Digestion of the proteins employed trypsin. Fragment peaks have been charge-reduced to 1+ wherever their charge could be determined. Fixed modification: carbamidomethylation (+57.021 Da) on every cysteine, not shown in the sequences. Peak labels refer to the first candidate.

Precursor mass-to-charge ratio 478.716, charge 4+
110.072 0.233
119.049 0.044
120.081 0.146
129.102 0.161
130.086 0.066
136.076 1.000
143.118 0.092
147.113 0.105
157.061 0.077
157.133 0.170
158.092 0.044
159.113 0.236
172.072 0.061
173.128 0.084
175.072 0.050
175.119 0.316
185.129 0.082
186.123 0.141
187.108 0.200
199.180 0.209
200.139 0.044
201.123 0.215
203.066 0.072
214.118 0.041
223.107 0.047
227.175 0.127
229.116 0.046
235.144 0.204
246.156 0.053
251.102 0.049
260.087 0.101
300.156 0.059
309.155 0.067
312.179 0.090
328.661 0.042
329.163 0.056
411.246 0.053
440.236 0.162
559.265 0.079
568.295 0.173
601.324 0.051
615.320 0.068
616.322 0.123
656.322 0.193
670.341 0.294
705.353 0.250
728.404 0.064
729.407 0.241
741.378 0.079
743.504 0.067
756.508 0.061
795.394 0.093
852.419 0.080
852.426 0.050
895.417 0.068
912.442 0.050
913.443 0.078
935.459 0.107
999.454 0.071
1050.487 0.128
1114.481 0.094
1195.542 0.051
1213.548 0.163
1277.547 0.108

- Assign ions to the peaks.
  175.119 -> y1+, 246.156 -> y2+, 440.236 -> y4+, 568.295 -> y5+, 705.353 -> y6+, 852.426 -> y7+, 999.454 -> y8+, 1114.481 -> y9+, 1277.547 -> y10+, 158.092 -> y1-NH3+, 935.459 -> y8-CH4SO+, 1050.487 -> y9-CH4SO+, 1213.548 -> y10-CH4SO+, 235.144 -> a2+, 260.087 -> internal SDG, 110.072 -> immonium H, 120.081 -> immonium F, 136.076 -> immonium Y

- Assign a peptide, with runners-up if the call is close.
  VYSDGIYDM(ox)FHQGHAR
Est. probability: 99%

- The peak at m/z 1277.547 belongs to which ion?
  The ion observed at m/z 1277.547 is y10+. It represents the last 10 residues (YDMFHQGHAR), charge 1+.

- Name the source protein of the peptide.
  choline-phosphate cytidylyltransferase (LOC118262810, A0A9R0EX32, Spodoptera frugiperda), residues 89 to 104 (shared; other genes: 2).

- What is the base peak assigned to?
  m/z: 136.076 | Ion: immonium Y | Description: the immonium ion of tyrosine